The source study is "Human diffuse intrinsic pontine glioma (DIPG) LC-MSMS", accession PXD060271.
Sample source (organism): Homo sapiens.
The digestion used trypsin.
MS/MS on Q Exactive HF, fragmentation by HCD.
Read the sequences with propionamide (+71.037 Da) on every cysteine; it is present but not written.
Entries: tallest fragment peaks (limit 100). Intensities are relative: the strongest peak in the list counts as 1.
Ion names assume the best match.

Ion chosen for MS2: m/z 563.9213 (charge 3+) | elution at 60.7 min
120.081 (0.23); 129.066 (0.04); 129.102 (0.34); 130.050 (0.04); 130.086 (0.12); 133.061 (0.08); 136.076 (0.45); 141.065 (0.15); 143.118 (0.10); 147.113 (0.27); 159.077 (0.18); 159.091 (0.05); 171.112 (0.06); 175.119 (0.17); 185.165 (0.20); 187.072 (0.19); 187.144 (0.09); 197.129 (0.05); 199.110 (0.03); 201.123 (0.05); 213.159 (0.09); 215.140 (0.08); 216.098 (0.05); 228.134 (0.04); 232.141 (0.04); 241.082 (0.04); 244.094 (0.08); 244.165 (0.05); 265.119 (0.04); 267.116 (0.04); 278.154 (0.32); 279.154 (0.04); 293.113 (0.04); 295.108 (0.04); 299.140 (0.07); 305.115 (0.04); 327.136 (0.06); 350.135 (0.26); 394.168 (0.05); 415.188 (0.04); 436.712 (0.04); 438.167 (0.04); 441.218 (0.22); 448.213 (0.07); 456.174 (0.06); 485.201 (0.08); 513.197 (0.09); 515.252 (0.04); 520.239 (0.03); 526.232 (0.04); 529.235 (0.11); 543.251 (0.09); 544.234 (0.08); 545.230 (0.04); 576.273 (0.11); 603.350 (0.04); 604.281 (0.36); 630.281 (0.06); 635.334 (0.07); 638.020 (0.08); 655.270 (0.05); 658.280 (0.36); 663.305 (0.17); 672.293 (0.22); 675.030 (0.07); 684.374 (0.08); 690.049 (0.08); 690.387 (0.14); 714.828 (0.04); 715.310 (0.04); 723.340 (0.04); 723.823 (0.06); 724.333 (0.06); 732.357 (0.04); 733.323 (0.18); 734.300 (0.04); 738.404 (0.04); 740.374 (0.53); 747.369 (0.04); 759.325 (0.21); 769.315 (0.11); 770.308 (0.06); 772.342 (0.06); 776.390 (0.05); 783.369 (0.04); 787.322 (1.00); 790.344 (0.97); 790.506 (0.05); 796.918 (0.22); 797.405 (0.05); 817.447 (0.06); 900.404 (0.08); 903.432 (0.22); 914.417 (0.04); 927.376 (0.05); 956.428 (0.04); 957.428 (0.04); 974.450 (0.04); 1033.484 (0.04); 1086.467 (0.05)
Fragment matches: 129.102 -> y1-H2O, 130.086 -> y1-NH3, 136.076 -> Imm-Y, 143.118 -> int. LG-CO, 147.113 -> y1, 159.077 -> int. GE-CO, 171.112 -> int. LG, 187.072 -> int. GE, 216.098 -> a2, 244.094 -> b2, 265.119 -> b4(2+), 278.154 -> y2, 293.113 -> int. EY, 299.140 -> int. YY-CO, 327.136 -> int. YY, 350.135 -> int. GEY, 394.168 -> b6(2+), 438.167 -> int. EYY-H2O, 441.218 -> y3, 456.174 -> int. EYY, 513.197 -> int. GEYY, 529.235 -> b4, 543.251 -> int. QREE, 544.234 -> int. REEE, 604.281 -> y4, 630.281 -> a5, 658.280 -> b5, 714.828 -> y11-H2O(2+), 715.310 -> y5-H2O, 733.323 -> y5, 759.325 -> a6, 769.315 -> b6-H2O, 772.342 -> y6-H2O, 787.322 -> b6, 790.344 -> y6, 900.404 -> b7, 903.432 -> y7, 957.428 -> b8, 1086.467 -> b9
Potential peptides:
1. DQREEELGEYYMK - 99%
PTMs: none; Elemental formula: C72H108N18O27S; Calculated monoisotopic mass: 1688.7352 Da; Share of listed intensity explained: 60%; Bonds covered: 10 of 12; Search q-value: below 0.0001; Protein match: Transcription elongation factor SPT5 (SUPT5H, O00267); Position in protein: 131-143; Species: Homo sapiens; Neutral mass: 1688.742 Da; Order taken from the database: D1-Q2, R3-E4